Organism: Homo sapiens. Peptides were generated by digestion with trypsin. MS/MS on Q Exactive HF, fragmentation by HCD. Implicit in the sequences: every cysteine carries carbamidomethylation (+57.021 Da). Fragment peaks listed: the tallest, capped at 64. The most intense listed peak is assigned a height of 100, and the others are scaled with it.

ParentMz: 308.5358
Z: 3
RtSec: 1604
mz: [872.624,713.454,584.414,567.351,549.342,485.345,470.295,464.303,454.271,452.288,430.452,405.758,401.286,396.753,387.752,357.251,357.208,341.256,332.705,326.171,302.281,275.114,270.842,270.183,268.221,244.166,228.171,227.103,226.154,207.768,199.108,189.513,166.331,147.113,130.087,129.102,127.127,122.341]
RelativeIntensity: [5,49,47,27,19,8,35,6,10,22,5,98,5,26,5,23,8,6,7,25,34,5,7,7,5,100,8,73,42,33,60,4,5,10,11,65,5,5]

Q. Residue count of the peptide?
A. The peptide is 8 residues long.

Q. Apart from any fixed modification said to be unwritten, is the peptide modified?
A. Nope.

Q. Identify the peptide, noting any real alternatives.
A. LPEVKLPK
Match confidence: 0.99
Other candidates: n/a

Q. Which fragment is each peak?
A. 244.166 y2, 405.758 y7++, 227.103 PE internal, 129.102 y1-H2O, 199.108 PE-CO internal, 713.454 y6, 584.414 y5, 226.154 y2-H2O, 470.295 EVKL internal, 567.351 b5, 396.753 y7-H2O++, 326.171 PEV internal, 357.251 y3, 549.342 b5-H2O, 130.087 y1-NH3, 147.113 y1, 228.171 VK internal, 485.345 y4, 270.842 y7+++, 341.256 VKL internal